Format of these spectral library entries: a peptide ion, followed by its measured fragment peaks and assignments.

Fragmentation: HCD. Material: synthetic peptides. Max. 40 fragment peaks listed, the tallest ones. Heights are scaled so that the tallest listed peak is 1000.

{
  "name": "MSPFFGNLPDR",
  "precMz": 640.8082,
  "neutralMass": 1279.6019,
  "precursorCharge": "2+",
  "peaks": {"1149.567": [18, "y10"], "1062.536": [98, "y9"], "965.484": [44, "y8"], "818.415": [136, "y7"], "671.347": [110, "y6"], "631.802": [35, "p-H2O++"], "614.326": [18, "y5"], "610.270": [19, "b5"], "575.288": [78, "y10++"], "531.772": [1000, "y9++"], "500.283": [15, "y4"], "463.200": [13, "b4"], "435.206": [13, "a4"], "394.164": 15, "392.197": [17, "internal PFF"], "387.199": [53, "y3"], "298.122": [12, "b3-H2O"], "281.080": 15, "245.128": [44, "internal PF"], "219.080": [41, "b2"], "217.133": [30, "internal PF-CO"], "191.085": [33, "a2"], "175.119": [10, "y1"]}
}
Confidence in the match: 99%

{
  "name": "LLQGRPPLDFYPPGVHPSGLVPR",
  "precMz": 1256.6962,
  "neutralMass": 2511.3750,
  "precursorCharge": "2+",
  "peaks": {"1946.033": [236, "y18 isotope"], "1945.034": [162, "y18"], "1650.907": [112, "b15"], "1622.899": [112, "a15"], "1522.814": [597, "y14"], "1375.748": [91, "y13"], "1300.705": [207, "b11"], "1272.708": [156, "a11"], "1248.672": 221, "1248.187": [280, "p-NH3++"], "1247.687": [89, "p-H2O++"], "1212.682": [416, "y12"], "1121.609": 109, "1115.613": 84, "1072.088": 159, "1071.573": [126, "b20++"], "1057.579": 107, "1015.030": [83, "b19++"], "990.571": [1000, "b9"], "973.512": 180, "973.027": [120, "y18++"], "918.582": 106, "894.980": [106, "b16++ isotope"], "894.485": [83, "b16++"], "725.428": [244, "y7"], "705.361": 110, "606.847": [109, "y12++"], "568.356": [636, "b5"], "540.361": [169, "a5"], "488.263": [88, "internal PPGVH"], "454.264": [117, "internal PSGLV"], "423.224": [235, "internal PPLD"], "355.196": [176, "internal PSGL"], "272.172": [233, "y2"], "255.144": [92, "y2-NH3"], "199.180": [87, "a2"], "183.149": 89, "175.119": [127, "y1"], "129.102": 118, "110.071": [139, "imm H"]}
}
Confidence in the match: 99%

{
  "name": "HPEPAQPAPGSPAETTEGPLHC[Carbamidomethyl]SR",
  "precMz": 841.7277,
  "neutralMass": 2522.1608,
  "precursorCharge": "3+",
  "peaks": {"1695.771": [198, "y16"], "1454.668": [348, "y13"], "1286.577": [196, "y11"], "1157.538": [450, "y10"], "1069.505": [428, "b11"], "1056.489": [408, "y9"], "1051.495": [305, "b21++"], "1024.495": 488, "955.441": [473, "y8"], "932.438": [285, "y18++"], "848.392": [688, "y16++"], "835.728": [201, "p-H2O+++"], "828.401": [1000, "b8"], "826.398": [986, "y7"], "810.390": [420, "b8-H2O"], "769.378": [408, "y6"], "727.839": [501, "y13++"], "727.362": 468, "660.310": [873, "b6"], "642.299": [272, "b6-H2O"], "559.240": [327, "y4"], "539.245": [210, "internal PGSPAE"], "532.252": [153, "b5"], "501.267": 454, "422.181": [322, "y3"], "413.703": [314, "y7++"], "410.204": [184, "internal PAPGS"], "385.194": [159, "y6++"], "379.185": [176, "b7++"], "364.160": [195, "b3"], "346.151": [540, "b3-H2O"], "330.659": [233, "b6++"], "298.138": [392, "internal EPA"], "297.155": [316, "internal PAQ"], "242.113": [293, "internal PGS"], "235.119": [487, "b2"], "169.097": [295, "internal PA"], "159.092": 176, "141.102": [168, "internal PA-CO"], "110.071": [155, "imm H"]}
}
Confidence in the match: 99%

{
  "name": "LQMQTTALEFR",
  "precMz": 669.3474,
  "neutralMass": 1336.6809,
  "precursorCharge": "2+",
  "peaks": {"1126.635": 49, "1096.545": [1000, "y9"], "966.514": 72, "965.498": [264, "y8"], "902.932": 95, "896.938": 75, "890.440": 57, "880.956": 71, "876.490": 56, "846.403": 119, "837.450": [315, "y7"], "816.425": 57, "782.377": 58, "781.877": 51, "736.400": [165, "y6"], "727.373": 78, "663.319": 126, "663.001": 91, "660.834": [407, "p-NH3++"], "660.346": [364, "p-H2O++"], "659.841": 103, "652.326": 65, "651.839": 88, "637.864": 51, "635.354": [75, "y5"], "612.807": [161, "y10++"], "612.346": 99, "603.801": [75, "y10-H2O++"], "602.296": [77, "b5"], "564.313": [146, "y4"], "548.777": [199, "y9++"], "501.248": [133, "b4"], "451.228": [84, "y3"], "373.191": [102, "b3"], "322.187": [108, "y2"], "245.078": 65, "242.150": [787, "b2"], "225.125": [95, "b2-NH3"], "136.075": 60, "131.118": 74}
}
Confidence in the match: 99%

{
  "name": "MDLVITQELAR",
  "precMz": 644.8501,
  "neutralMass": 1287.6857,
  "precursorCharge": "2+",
  "peaks": {"1190.662": 33, "1158.646": 16, "1157.666": 48, "1114.578": [18, "b10"], "1043.557": 46, "1042.624": [91, "y9"], "929.541": [276, "y8"], "830.473": [1000, "y7"], "801.418": [26, "b7"], "717.389": [629, "y6"], "673.359": [46, "b6"], "655.349": [24, "b6-H2O"], "636.342": [66, "p-NH3++"], "635.848": [100, "p-H2O++"], "616.343": [150, "y5"], "595.830": 57, "588.825": 16, "586.829": 30, "572.311": [188, "b5"], "560.315": 33, "551.309": 27, "544.325": 37, "521.816": [104, "y9++"], "488.281": [70, "y4"], "473.240": 31, "459.227": [458, "b4"], "441.276": 39, "441.216": [28, "b4-H2O"], "431.232": [157, "a4"], "413.223": 47, "360.159": [479, "b3"], "359.240": [28, "y3"], "332.165": [28, "a3"], "328.188": [49, "internal DLV"], "247.075": [190, "b2"], "246.156": [100, "y2"], "219.080": [17, "a2"], "213.160": [40, "internal LV"], "175.119": [51, "y1"], "104.052": [23, "imm M"]}
}
Confidence in the match: 99%